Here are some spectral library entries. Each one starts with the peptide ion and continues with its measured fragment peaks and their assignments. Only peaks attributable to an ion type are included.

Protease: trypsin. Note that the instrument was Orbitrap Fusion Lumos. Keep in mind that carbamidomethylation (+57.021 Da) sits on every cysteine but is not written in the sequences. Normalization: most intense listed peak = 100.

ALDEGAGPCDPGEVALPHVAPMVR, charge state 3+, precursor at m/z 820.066
(127.086,4) [int GP-CO] (133.043,2) [immonium C(cam)] (155.081,4) [int GP] (157.133,11) [a_2+] (175.119,4) [y_1+]
(185.128,6) [b_2+] (187.071,2) [int EG] (217.081,2) [int DE-CO] (229.118,3) [int LD] (230.095,2) [int PC-CO]
(235.119,5) [int PH] (245.076,8) [int DE] (258.091,3) [int PC] (284.123,9) [int PGE] (300.155,10) [b_3+]
(302.098,11) [int DEG] (373.119,13) [int PCD] (383.192,8) [int PGEV] (399.150,2) [int DPGE] (430.138,13) [int GPCD]
(453.752,6) [y_8++] (485.253,2) [y_4-NH3+] (502.280,13) [y_4+] (567.316,6) [int PGEVAL] (573.318,21) [y_5+]
(656.235,3) [int PCDPGE] (672.388,11) [y_6+] (809.443,15) [y_7+] (906.496,100) [y_8+] (1015.503,2) [y_20++]
(1019.580,14) [y_9+] (1090.614,22) [y_10+] (1189.684,12) [y_11+] (1375.745,4) [y_13+] (1472.801,63) [y_14+]
(1844.918,3) [y_17+]
Reliability: confident

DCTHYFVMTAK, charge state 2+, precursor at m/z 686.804
(104.053,12) [immonium M] (110.071,40) [immonium H] (129.102,43) [y_1-H2O+] (130.086,33) [y_1-NH3+] (147.113,51) [y_1+]
(200.139,9) [y_2-H2O+] (201.123,5) [y_2-NH3+] (211.119,6) [int TH-CO] (218.149,40) [y_2+] (239.114,13) [int TH]
(248.069,5) [a_2+] (273.135,5) [int HY-CO] (276.065,15) [b_2+] (301.128,10) [int HY] (311.139,8) [int YF]
(319.197,37) [y_3+] (402.176,8) [int THY] (410.207,6) [int YFV] (432.228,6) [y_4-H2O+] (450.236,23) [y_4+]
(486.175,19) [a_4+] (496.156,13) [b_4-H2O+] (514.170,39) [b_4+] (547.262,7) [int HYFV] (549.307,16) [y_5+]
(629.287,11) [y_10++] (649.237,19) [a_5+] (677.233,36) [b_5+] (677.792,7) [precursor-H2O++] (696.374,36) [y_6+]
(796.309,11) [a_6+] (806.292,5) [b_6-H2O+] (824.302,65) [b_6+] (841.424,4) [y_7-H2O+] (859.436,59) [y_7+]
(895.372,11) [a_7+] (923.369,71) [b_7+] (996.495,60) [y_8+] (1054.406,22) [b_8+] (1097.545,14) [y_9+]
(1137.442,18) [b_9-H2O+] (1372.594,100) [precursor+]
Reliability: confident